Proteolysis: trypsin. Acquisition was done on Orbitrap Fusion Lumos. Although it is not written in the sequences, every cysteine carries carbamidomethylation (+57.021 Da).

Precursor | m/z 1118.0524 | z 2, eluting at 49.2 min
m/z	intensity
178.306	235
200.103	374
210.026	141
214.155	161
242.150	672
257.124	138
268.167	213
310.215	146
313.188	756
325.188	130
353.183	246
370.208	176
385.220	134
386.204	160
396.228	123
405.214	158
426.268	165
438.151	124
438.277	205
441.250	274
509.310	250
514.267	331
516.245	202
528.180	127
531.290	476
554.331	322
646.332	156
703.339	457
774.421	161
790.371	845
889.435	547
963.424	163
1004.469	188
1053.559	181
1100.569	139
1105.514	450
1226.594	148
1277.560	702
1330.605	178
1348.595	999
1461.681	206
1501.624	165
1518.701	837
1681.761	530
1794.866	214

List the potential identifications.
1. AGLAQLYGIAGDTN(deam)VSGDQQQK (secure, 99%)

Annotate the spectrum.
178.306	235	?
200.103	374	AQ internal
210.026	141	?
214.155	161	a3
242.150	672	b3
257.124	138	QQ internal
268.167	213	?
310.215	146	?
313.188	756	b4
325.188	130	?
353.183	246	?
370.208	176	GLAQ internal
385.220	134	y3-H2O
386.204	160	y3-NH3
396.228	123	?
405.214	158	QLY internal
426.268	165	LAQL internal
438.151	124	?
438.277	205	?
441.250	274	b5
509.310	250	?
514.267	331	y4-NH3
516.245	202	?
528.180	127	?
531.290	476	y4
554.331	322	b6
646.332	156	?
703.339	457	y6
774.421	161	b8
790.371	845	y7
889.435	547	y8
963.424	163	?
1004.469	188	y9
1053.559	181	?
1100.569	139	?
1105.514	450	y10
1226.594	148	?
1277.560	702	y12
1330.605	178	y13-H2O
1348.595	999	y13
1461.681	206	y14
1501.624	165	?
1518.701	837	y15
1681.761	530	y16
1794.866	214	y17

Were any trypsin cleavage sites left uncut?
Missed cleavages: none.

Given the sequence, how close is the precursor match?
Theoretical m/z = 1118.0480, thus error = +3.9 ppm.

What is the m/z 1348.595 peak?
Assignment for m/z 1348.595: y13, i.e. the last 13 residues (AGDTNVSGDQQQK), charge 1+.

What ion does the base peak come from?
Ion y13 is the peak at m/z 1348.595: the last 13 residues (AGDTNVSGDQQQK), charge 1+.